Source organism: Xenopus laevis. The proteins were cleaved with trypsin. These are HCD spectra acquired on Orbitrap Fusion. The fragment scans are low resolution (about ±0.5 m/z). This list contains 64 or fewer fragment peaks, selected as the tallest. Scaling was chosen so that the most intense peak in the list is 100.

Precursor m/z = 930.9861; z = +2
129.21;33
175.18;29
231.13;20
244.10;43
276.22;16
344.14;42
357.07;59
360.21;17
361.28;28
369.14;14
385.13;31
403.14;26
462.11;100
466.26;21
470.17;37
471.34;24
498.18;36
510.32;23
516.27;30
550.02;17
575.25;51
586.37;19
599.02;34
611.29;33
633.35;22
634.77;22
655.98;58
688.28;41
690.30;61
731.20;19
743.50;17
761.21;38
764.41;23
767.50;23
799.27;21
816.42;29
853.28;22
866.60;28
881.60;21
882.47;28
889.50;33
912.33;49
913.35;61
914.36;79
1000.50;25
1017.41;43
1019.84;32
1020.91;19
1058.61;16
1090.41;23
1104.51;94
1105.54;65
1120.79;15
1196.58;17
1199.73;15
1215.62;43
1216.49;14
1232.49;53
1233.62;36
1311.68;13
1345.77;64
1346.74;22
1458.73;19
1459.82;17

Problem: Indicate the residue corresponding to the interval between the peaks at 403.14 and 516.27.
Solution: The residue matching the gap of 113.13 is leucine or isoleucine (L/I), residue mass 113.08.

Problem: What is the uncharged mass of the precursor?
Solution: (m/z − 1.00728) × 2 = 1859.958 Da.

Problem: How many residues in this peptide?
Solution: Its length is 18 residues.

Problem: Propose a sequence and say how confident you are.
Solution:
1. TATELLQSQQAGGSQTLK (99%)

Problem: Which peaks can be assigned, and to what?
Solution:
361.28  y3
633.35  y6
690.30  y7
761.21  y8
889.50  y9
1017.41  y10
1104.51  y11
1232.49  y12
1345.77  y13
1458.73  y14
403.14  b4
516.27  b5
1000.50  y10-NH3
385.13  b4-H2O
498.18  b5-H2O
611.29  b6-H2O
816.42  a8
1105.54  y11 isotope
1233.62  y12 isotope
1346.74  y13 isotope
1459.82  y14 isotope